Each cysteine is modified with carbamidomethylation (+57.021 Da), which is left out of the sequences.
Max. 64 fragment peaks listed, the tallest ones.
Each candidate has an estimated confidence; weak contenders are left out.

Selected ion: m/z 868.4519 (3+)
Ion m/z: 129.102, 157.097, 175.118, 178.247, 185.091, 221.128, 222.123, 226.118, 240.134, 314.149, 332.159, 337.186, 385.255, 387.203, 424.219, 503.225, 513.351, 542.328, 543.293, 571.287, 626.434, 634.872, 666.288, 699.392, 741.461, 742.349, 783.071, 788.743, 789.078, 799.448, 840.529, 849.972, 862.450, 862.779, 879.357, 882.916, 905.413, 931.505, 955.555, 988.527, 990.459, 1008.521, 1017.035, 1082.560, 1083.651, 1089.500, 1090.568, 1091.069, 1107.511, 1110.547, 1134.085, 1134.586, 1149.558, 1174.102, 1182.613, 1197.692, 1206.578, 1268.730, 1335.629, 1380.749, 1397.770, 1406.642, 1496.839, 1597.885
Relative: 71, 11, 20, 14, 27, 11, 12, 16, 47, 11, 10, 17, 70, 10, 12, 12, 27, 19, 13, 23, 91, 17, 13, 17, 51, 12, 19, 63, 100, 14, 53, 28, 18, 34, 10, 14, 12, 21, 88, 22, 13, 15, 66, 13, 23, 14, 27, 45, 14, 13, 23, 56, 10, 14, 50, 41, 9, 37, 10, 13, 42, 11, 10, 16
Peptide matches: {"(pyro)-EKPSFGNYTTVEANKDVDLKPLR": "medium"}
Observed mass: 2602.334 Da
Ion assignments:
157.097 int. PS-CO
175.118 y1
185.091 int. PS
222.123 b2-H2O
240.134 b2
314.149 int. PSF-H2O
332.159 int. PSF
337.186 b3
385.255 y3
424.219 b4
503.225 int. PSFGN
513.351 y4
542.328 y9²⁺
543.293 a5
571.287 b5
626.434 y5
634.872 y11²⁺
666.288 int. PSFGNY
699.392 y12²⁺
741.461 y6
742.349 b7
788.743 y21³⁺
789.078 y21³⁺ isotope
799.448 y14²⁺
840.529 y7
849.972 y15²⁺
862.450 precursor-H2O³⁺
862.779 precursor-NH3³⁺
905.413 b8
931.505 y16²⁺
955.555 y8
988.527 y17²⁺
1008.521 y18-NH3²⁺
1017.035 y18²⁺
1083.651 y9
1089.500 b10-H2O
1090.568 y19²⁺
1091.069 y19²⁺ isotope
1107.511 b10
1134.085 y20²⁺
1134.586 y20²⁺ isotope
1174.102 y21-NH3²⁺
1182.613 y21²⁺
1197.692 y10
1206.578 b11
1268.730 y11
1335.629 b12
1380.749 y12-NH3
1397.770 y12
1496.839 y13
1597.885 y14

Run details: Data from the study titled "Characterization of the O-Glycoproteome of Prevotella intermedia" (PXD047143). The sample comes from Prevotella intermedia ATCC 25611 = DSM 20706. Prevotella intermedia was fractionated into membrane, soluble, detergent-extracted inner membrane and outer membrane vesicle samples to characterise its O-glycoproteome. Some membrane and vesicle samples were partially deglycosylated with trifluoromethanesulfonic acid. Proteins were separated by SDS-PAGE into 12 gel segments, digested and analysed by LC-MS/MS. Proteins were proteolysed with trypsin. Instrument: Orbitrap Fusion Lumos.